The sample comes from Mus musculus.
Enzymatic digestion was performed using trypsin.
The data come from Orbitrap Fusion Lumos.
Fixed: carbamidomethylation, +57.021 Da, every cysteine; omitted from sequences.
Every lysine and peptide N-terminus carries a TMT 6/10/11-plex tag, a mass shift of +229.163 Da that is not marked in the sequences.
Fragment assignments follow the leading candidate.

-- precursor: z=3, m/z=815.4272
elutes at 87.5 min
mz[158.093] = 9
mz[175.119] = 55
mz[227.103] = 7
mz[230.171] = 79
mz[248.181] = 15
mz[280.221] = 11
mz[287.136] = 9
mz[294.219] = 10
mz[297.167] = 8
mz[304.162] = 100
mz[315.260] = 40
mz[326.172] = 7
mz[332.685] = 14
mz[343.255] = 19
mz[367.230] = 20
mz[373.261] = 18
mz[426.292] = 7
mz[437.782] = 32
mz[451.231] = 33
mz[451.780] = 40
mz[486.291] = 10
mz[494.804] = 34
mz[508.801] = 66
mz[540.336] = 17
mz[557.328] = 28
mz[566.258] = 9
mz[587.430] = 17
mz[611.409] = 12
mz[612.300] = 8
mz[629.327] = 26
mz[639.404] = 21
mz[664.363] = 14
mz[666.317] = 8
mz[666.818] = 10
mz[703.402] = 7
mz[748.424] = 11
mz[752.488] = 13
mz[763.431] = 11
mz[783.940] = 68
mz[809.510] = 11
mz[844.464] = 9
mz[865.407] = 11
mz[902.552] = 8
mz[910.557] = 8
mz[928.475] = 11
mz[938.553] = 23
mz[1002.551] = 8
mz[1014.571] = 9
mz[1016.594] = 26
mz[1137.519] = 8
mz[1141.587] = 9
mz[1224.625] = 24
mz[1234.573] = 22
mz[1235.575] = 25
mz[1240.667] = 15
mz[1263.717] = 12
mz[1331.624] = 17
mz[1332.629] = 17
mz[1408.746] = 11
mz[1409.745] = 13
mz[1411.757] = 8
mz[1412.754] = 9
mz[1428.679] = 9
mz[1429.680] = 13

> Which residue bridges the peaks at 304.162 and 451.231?
A residue mass of 147.068, that of phenylalanine (F), matches the observed gap of 147.069.

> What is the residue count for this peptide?
Number of residues: 17.

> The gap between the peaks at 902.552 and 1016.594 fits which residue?
The residue matching the gap of 114.042 is asparagine (N), residue mass 114.043.

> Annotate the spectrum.
304.162 [y_2], 230.171 [tag ion], 508.801 [b_4^2], 175.119 [y_1], 451.780 [b_3^2], 451.231 [y_3], 557.328 [b_5^2], 1016.594 [b_4], 1235.575 [y_11+i], 1234.573 [y_11], 1332.629 [y_12+i], 587.430 [b_1], 1331.624 [y_12], 1429.680 [y_13+i], 865.407 [y_7], 294.219 [b_1^2], 666.818 [y_12^2+i], 1428.679 [y_13], 566.258 [y_4], 158.093 [y_1-NH3], 287.136 [y_2-NH3], 666.317 [y_12^2], 1137.519 [y_10], 902.552 [b_3]

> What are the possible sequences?
KWENPPPSNAGLEDFER [99%]
Probably co-isolated: IM(+15.99)NVIGEPIDER [z=2] - 629.327 [y_5], 703.402 [b_4], 928.475 [y_8], 1002.551 [b_7], 1141.587 [y_10]